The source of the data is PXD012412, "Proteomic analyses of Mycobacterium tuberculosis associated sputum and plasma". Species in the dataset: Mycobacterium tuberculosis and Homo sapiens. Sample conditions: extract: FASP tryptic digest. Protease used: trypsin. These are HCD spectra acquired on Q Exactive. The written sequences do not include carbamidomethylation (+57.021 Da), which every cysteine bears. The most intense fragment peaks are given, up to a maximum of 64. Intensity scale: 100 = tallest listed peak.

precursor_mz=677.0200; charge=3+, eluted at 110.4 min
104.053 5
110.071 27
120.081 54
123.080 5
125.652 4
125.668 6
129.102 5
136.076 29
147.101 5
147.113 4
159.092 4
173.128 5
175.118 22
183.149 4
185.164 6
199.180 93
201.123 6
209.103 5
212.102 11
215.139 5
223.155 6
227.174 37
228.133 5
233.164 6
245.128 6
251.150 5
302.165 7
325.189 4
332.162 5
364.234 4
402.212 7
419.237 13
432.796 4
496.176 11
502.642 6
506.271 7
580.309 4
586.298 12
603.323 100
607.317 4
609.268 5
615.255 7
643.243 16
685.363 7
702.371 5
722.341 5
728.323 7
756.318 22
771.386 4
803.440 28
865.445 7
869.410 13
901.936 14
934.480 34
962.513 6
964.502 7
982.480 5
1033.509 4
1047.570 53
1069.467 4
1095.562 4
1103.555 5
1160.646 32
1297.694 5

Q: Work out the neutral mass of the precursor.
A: (m/z − 1.00728) × 3 = 2028.038 Da.

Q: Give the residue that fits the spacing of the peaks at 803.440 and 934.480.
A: The gap is 131.040, which matches methionine (M), residue mass 131.040.

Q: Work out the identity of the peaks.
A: {"175.12": "y1 +R", "419.24": "y3 +PF", "506.27": "y4 +S", "603.32": "y5 +P", "302.17": "y5++", "803.44": "y7 +SI", "934.48": "y8 +M", "1047.57": "y9 +L", "1160.65": "y10 +L", "1297.69": "y11 +H", "901.94": "y16++", "227.17": "b2 +LL", "869.41": "b8", "982.48": "b9 +L", "1095.56": "b10 +L", "402.21": "y3-NH3", "245.13": "y4-NH3++", "586.30": "y5-NH3", "964.50": "b9-H2O", "199.18": "a2", "173.13": "internal-SI-CO", "201.12": "internal-SI", "209.10": "internal-AH", "223.16": "internal-HL-CO", "251.15": "internal-HL", "332.16": "internal-LMS", "364.23": "internal-HLL", "104.05": "Imm-M", "110.07": "Imm-H", "120.08": "Imm-F"}

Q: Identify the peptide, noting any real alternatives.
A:
  LLFDGDAHLLMSIPSPFR: secure